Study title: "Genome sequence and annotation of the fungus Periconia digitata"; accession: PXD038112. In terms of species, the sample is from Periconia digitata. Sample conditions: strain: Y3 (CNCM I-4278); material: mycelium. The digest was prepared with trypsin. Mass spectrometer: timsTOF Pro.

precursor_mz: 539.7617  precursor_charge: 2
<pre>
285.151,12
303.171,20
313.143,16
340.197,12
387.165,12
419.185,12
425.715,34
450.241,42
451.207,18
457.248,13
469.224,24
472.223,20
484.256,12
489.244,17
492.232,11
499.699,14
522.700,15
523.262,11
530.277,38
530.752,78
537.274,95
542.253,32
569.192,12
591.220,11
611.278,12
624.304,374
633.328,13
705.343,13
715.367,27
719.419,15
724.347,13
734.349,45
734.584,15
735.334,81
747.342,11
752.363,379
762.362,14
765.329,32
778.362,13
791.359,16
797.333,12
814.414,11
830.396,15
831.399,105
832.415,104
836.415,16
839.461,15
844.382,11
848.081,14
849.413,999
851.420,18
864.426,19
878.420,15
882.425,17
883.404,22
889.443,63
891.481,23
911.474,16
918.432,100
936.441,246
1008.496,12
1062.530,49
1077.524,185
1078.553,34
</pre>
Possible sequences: {"AASPQSSFAGR": "firm, 99%"}
Bonds covered: 7 of 10
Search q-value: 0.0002
Protein match: Fatty acid synthase subunit alpha (PDIGIT_LOCUS13350, A0A9W4UQV6)
Organism: Periconia digitata
Measured neutral mass: 1077.509 Da
Peaks accounted for:
  303.171 y3 +AGR
  450.241 y4 +F
  537.274 y5 +S
  624.304 y6 +S
  752.363 y7 +Q
  849.413 y8 +P
  936.441 y9 +S
  542.253 b6
  734.349 y7-H2O
  735.334 y7-NH3
  831.399 y8-H2O
  918.432 y9-H2O
  611.278 b7-H2O
  530.752 p-H2O++